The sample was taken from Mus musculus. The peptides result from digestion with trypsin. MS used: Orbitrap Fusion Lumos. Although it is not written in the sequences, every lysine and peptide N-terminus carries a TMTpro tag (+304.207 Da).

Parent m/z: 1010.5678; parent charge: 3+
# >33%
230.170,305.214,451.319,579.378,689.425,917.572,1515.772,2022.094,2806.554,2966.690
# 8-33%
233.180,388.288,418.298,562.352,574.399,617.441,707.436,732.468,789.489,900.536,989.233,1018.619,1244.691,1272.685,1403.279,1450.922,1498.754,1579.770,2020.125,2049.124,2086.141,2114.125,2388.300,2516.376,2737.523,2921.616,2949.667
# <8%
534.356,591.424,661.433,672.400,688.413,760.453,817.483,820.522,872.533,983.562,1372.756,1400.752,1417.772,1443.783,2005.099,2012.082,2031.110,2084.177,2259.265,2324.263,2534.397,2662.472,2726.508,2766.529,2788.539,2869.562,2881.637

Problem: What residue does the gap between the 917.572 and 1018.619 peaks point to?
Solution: Difference 101.047, in line with threonine (T) (residue mass 101.048).

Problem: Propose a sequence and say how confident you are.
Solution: IRDQM[+15.9949]AATEQDKTPLQQK
Confidence in the match: very strong

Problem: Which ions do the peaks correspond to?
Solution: 305.214 = cleaved tag, 418.298 = b1, 451.319 = y1, 562.352 = y2-NH3, 574.399 = b2, 579.378 = y2, 661.433 = a3, 672.400 = b3-NH3, 689.425 = b3, 707.436 = y3, 789.489 = a4, 817.483 = b4, 820.522 = y4, 917.572 = y5, 989.233 = precursor-CH4SO^3, 1018.619 = y6, 1272.685 = b9-CH4SO, 1400.752 = b10-CH4SO, 1450.922 = y7, 1515.772 = b11-CH4SO, 1579.770 = b11, 2012.082 = b12, 2049.124 = b13-CH4SO, 2259.265 = b15-CH4SO

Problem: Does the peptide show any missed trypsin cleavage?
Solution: 2, after R2 and K12.

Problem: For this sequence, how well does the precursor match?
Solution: Calculated m/z: 1010.5672; error: +0.6 ppm.

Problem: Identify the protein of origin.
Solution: Sarcoplasmic/endoplasmic reticulum calcium ATPase 1 (Atp2a1, Q8R429), residues 235 to 252.

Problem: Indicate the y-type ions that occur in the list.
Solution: y1, y2, y3, y4, y5, y6 and y7.